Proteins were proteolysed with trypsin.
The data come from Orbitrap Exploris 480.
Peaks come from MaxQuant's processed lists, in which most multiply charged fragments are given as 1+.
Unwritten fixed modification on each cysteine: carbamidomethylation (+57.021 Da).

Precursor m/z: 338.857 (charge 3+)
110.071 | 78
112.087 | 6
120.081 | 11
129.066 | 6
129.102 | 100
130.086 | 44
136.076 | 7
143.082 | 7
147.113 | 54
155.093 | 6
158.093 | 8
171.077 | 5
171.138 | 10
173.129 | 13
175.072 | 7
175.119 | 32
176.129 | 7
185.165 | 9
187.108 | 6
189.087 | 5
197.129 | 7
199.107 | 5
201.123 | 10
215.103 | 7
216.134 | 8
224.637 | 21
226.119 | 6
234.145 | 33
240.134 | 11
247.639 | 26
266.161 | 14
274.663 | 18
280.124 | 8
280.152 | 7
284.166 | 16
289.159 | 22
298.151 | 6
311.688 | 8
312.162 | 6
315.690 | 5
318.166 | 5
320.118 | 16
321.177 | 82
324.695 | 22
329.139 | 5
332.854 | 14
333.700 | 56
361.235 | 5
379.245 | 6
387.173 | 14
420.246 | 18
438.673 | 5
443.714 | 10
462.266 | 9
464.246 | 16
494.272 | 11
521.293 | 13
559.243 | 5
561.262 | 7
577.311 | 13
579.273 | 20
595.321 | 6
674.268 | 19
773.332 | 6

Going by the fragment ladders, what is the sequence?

Precursor record: m/z 338.857 | charge 3+ | neutral mass 1013.549 Da.

From a start of water plus a proton (19.018), the y ions read from the C-terminal end:
y1 147.113: +128.095 = K
y2 234.145: +87.032 = S
y3 321.177: +87.032 = S
y4 420.246: +99.069 = V
y5 521.293: +101.047 = T
MH+ exceeds the last y ion by 493.26, corresponding to residues not identified by this step

Reading the b ions from the N-terminus, with a proton (1.007) as the start:
b2 266.161: +265.154 = maybe H + K; order not shown
b3 379.245: +113.084 = L/I
b4 494.272: +115.027 = D
b5 595.321: +101.049 = T

That gives (265.154 Da)LDTVSSK; these steps do not settle the rest. L is written for L/I.

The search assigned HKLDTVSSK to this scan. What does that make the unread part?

265.154 = HK (calculated 265.154)
The peptide's calculated mass is 1013.551 Da.

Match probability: 99%
Annotation:
ion	m/z
immonium H	110.071
y1-H2O	129.102
y1-NH3	130.086
y1	147.113
int. TV-CO	173.129
int. SS	175.072
int. VS	187.108
int. TV	201.123
y2-H2O	216.134
y2	234.145
b4^2	247.639
b2	266.161
b5-H2O^2	289.159
y3	321.177
prec-H2O^3	332.854
b3-H2O	361.235
b3	379.245
y4	420.246
b4	494.272
y5	521.293
b5-H2O	577.311
b5	595.321